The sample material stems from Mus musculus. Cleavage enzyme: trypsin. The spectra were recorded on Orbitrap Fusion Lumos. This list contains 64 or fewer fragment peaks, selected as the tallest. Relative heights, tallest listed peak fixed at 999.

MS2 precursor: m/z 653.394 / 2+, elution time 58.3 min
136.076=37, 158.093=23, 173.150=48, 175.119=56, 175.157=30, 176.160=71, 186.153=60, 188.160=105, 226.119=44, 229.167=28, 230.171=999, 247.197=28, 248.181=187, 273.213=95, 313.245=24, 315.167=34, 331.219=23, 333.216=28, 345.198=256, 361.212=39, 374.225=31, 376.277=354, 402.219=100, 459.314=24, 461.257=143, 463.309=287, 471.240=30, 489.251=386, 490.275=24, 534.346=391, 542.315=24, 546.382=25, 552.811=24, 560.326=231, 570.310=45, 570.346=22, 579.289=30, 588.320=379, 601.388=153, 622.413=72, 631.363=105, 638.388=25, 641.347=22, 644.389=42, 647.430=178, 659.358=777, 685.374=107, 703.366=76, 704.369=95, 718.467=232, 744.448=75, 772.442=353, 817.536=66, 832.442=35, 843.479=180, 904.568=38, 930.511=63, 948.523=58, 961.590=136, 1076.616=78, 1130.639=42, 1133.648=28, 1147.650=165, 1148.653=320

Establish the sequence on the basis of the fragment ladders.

Neutral mass 1304.773 Da (precursor m/z 653.394, 2+).

Starting from water plus a proton (19.018), the y series reads from the C-terminus:
y1 376.277: +357.259 = K(+229.16)
y2 463.309: +87.032 = S
y3 534.346: +71.037 = A
y4 647.430: +113.084 = L/I
y5 718.467: +71.037 = A
y6 817.536: +99.069 = V
y7 904.568: +87.032 = S
y8 961.590: +57.022 = G
Delta mass, final y ion to intact peptide (MH+): 344.19 = D with the terminal +229.16

b series from the N-terminal end, starting value H+ (1.007):
b1 345.198: +344.191 = D with the terminal +229.16
b2 402.219: +57.021 = G
b3 489.251: +87.032 = S
b4 588.320: +99.069 = V
b5 659.358: +71.038 = A
b6 772.442: +113.084 = L/I
b7 843.479: +71.037 = A
b8 930.511: +87.032 = S
Last b ion to MH+ minus water: 357.26 = K(+229.16)

Matched to (tmt)-DGSVAIASK(tmt), 1304.771 Da calc. Note that the steps do not separate L from I.

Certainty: 99%
Assignments: 230.171 is whole tag, 315.167 is internal-GSVA, 345.198 is b1, 374.225 is a2, 376.277 is y1, 402.219 is b2, 461.257 is a3, 463.309 is y2, 471.240 is b3-H2O, 489.251 is b3, 534.346 is y3, 560.326 is a4, 570.310 is b4-H2O, 588.320 is b4, 631.363 is a5, 641.347 is b5-H2O, 644.389 is prec-H2O^2, 647.430 is y4, 659.358 is b5, 718.467 is y5, 744.448 is a6, 772.442 is b6, 817.536 is y6, 843.479 is b7, 904.568 is y7, 930.511 is b8, 961.590 is y8